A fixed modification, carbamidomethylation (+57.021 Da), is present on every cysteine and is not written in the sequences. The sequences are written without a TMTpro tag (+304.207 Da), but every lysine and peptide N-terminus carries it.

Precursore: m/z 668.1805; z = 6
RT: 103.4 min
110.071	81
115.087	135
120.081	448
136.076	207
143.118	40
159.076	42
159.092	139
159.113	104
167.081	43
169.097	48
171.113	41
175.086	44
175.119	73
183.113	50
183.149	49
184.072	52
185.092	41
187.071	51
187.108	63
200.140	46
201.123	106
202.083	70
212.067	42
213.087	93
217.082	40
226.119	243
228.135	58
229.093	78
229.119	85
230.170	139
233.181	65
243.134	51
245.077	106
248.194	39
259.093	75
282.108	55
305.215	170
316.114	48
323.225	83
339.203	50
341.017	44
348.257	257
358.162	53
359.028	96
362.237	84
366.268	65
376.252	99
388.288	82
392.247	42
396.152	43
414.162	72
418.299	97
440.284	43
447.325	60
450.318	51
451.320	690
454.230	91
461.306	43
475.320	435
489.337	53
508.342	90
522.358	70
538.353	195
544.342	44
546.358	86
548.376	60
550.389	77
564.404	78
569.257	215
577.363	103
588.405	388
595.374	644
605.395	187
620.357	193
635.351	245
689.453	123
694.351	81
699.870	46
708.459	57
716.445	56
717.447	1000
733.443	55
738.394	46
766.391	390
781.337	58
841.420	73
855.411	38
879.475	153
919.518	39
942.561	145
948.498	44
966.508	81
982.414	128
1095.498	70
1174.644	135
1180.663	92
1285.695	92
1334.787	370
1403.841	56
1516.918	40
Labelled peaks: y1 +K = 451.320, y2 +S = 538.353, y3 +G = 595.374, y4 +L = 708.459, b1 +G = 362.237, b2 +L = 475.320, b3 +L = 588.405, b4 +E = 717.447, b6 +PQ = 942.561, b9 +IDD = 1285.695, y3-H2O = 577.363, y6-NH3 = 919.518, a2 = 447.325, a4 = 689.453, internal DEA = 316.114, internal PQI = 339.203, internal EEV = 358.162, internal PDSN = 414.162, internal PQID = 454.230, internal PQIDD = 569.257, cleaved tag = 305.215
Putative peptide: GLLEPQIDDPDSNLEEVIDEADAVSVNNLGSK (strong)
Modified residues: only the fixed ones; Formula: C159[13C]14H281N39[15N]4O64; Calculated mass: 4003.0407 Da; Bond coverage: 10 of 31; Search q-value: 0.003; From protein: Endonuclease domain containing 1 (Endod1, D3ZIP8); Protein's organism: Rattus norvegicus; Measured neutral mass: 4003.039 Da; Order not fixed by the main ion series: P5-Q6, I7-D9, P10-N28

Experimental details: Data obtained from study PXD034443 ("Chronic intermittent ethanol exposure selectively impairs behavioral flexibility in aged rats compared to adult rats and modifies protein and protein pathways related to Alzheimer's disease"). Organism: Rattus norvegicus. Recorded for this sample: material: hippocampus; time: young adult (8 weeks old at start); tmt mix: ethanol gavage and water gavage rats; fraction: 13. Protein digestion was performed with trypsin. These spectra were measured on Q Exactive HF.